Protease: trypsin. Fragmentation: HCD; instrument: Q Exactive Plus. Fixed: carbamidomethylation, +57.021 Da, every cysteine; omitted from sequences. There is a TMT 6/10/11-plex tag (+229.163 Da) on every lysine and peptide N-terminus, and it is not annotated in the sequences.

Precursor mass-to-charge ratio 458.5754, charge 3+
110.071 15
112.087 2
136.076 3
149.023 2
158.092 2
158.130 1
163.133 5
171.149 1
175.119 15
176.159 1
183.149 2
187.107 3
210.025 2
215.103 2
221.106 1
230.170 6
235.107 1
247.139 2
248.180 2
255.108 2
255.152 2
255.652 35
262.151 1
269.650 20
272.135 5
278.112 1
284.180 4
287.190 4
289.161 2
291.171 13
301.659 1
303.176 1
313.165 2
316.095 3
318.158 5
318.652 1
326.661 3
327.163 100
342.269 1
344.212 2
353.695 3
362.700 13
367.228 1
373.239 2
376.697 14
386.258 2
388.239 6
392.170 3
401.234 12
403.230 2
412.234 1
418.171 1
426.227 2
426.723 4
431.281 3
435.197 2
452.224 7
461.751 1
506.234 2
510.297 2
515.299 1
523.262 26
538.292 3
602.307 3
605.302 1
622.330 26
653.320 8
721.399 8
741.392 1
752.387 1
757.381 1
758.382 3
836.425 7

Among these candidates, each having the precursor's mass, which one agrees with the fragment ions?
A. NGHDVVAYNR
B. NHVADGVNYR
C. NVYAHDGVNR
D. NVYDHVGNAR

A fits best. The b and y ion matches total 17 for A, 4 for B, 3 for C and 2 for D.

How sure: secure
Fragment ions:
b4++ 327.163
y5 622.330
y4 523.262
b3++ 269.650
imm H 110.071
y1 175.119
b5++ 376.697
b2 401.234
b4 653.320
y6 721.399
y3 452.224
y7 836.425
intact tag 230.170
b4-H2O++ 318.158
y2-NH3 272.135
int(DV-CO) 187.107
b3 538.292
imm Y 136.076
y1-NH3 158.092
y4-NH3 506.234
b1 344.212
b6++ 426.227
y2 289.161
y3-NH3 435.197
a3 510.297
a2 373.239
imm R-NH3 112.087
int(DV) 215.103
b4-NH3++ 318.652
y5-NH3 605.302
int(AY) 235.107
b7++ 461.751
b5 752.387
int(YN) 278.112